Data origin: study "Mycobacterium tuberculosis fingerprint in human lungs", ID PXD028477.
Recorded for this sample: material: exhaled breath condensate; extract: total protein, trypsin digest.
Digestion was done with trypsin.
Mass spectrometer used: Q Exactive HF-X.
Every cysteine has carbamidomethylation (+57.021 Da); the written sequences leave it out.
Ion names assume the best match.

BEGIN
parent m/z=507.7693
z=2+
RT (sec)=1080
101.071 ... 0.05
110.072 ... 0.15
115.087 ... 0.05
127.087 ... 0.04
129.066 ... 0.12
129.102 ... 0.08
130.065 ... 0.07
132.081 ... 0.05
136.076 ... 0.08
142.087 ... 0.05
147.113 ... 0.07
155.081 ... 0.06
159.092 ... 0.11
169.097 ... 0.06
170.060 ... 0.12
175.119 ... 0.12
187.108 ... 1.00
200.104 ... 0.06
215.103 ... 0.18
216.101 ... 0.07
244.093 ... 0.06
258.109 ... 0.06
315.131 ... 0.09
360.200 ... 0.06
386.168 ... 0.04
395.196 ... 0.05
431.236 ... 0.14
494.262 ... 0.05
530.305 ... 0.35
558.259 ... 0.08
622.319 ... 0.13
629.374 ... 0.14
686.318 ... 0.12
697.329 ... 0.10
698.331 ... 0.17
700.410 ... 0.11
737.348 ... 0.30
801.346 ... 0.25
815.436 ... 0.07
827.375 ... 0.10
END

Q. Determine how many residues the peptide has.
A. The peptide has 11 residues.

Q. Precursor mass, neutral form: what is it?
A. By the relation M = (m/z − 1.00728) × 2, M is 1013.524 Da.

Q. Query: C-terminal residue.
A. Arginine, written R.

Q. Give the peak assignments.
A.
175.119: y1
360.200: y3
431.236: y4
530.305: y5
629.374: y6
700.410: y7
815.436: y8
129.066: b2
200.104: b3
315.131: b4
386.168: b5
101.071: a2
258.109: int(AAD)

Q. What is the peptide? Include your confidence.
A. GAADAVVAANR (0.99)
Probably co-isolated: DVDGAYM[Oxidation]TK, 2+, precursor 508.22. Ions: y1 147.113, b2 215.103, y3 395.196, y4 558.259, y6 686.318, y7 801.346